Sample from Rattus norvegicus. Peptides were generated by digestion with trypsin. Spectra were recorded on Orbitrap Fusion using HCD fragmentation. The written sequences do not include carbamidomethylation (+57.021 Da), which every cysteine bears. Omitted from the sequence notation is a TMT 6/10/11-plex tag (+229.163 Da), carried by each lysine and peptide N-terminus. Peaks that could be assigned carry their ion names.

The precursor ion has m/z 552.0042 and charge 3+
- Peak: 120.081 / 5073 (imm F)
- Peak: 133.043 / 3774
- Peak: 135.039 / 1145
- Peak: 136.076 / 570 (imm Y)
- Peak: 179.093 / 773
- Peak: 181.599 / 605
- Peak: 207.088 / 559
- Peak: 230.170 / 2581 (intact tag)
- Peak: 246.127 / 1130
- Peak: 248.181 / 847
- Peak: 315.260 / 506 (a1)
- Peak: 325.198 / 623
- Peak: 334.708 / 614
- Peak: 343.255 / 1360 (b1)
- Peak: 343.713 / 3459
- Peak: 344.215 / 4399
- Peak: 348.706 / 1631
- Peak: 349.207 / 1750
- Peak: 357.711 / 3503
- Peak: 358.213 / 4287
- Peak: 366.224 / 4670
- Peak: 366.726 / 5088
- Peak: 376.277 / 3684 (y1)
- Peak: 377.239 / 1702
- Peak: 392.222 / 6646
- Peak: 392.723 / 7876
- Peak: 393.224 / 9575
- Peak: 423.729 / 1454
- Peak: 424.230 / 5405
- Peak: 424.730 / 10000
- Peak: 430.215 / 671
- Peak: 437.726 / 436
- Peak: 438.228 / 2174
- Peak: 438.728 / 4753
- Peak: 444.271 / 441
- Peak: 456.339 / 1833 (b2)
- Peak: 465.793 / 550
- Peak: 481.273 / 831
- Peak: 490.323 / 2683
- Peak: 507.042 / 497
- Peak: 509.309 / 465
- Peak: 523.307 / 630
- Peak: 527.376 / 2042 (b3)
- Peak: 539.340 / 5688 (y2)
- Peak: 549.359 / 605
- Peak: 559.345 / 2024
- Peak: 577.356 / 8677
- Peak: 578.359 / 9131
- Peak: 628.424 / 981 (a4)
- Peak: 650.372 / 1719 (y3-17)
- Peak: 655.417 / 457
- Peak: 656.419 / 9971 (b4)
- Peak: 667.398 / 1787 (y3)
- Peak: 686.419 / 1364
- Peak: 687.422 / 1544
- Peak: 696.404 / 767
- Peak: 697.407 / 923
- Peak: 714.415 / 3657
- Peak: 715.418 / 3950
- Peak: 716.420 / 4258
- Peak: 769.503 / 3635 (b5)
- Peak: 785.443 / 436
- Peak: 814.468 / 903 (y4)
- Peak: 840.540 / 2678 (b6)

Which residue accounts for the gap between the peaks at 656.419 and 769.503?
That is a gap of 113.084, so it matches leucine or isoleucine (L/I) (residue mass 113.084).

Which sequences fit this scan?
LIAEIAFQYK 0.99

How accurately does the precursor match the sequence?
That is an error of 0.0 ppm, since the calculated m/z is 552.0042.

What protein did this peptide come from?
Tyrosine 3-monooxygenase (Th, P04177), residues 206 to 215.

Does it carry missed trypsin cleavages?
There are none.

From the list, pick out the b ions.
b1, b2, b3, b4, b5 and b6.